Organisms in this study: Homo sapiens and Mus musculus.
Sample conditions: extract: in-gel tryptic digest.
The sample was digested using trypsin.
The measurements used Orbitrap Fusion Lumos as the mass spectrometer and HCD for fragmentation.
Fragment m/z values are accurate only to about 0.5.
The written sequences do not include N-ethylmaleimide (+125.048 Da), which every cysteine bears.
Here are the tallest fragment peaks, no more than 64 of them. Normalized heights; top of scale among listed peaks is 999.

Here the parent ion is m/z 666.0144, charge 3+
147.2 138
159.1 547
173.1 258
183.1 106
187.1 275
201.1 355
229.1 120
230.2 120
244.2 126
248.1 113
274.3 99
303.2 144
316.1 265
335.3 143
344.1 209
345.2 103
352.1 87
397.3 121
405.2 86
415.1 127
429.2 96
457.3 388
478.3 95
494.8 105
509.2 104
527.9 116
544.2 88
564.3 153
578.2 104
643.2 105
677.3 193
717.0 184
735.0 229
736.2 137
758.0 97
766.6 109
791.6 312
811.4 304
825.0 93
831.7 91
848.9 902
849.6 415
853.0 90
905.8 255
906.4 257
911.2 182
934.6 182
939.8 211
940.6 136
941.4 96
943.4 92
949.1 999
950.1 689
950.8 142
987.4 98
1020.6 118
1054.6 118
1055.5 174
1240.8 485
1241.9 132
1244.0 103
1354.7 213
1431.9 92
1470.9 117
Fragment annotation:
y1	147.2
y2	248.1
y3	335.3
y7	811.4
y8	939.8
y9	1054.6
y9^2	527.9
y10	1240.8
y11^2	677.3
y12^2	735.0
y13^2	791.6
y14^2	848.9
y15^2	905.8
y16^2	949.1
b2	187.1
b4	415.1
b14^2	831.7
b4-18	397.3
imm W	159.1
y8 13C	940.6
y10 13C	1241.9
First choice: VSLDIDLWDKFSELSTK
Certainty: high
Other candidates: nothing close
Modified residues: none
Elemental formula: C91H142N20O30
Mass error: +0.6 ppm
Explained intensity: 46%
Bonds covered: 13 of 16
Observed mass: 1995.021 Da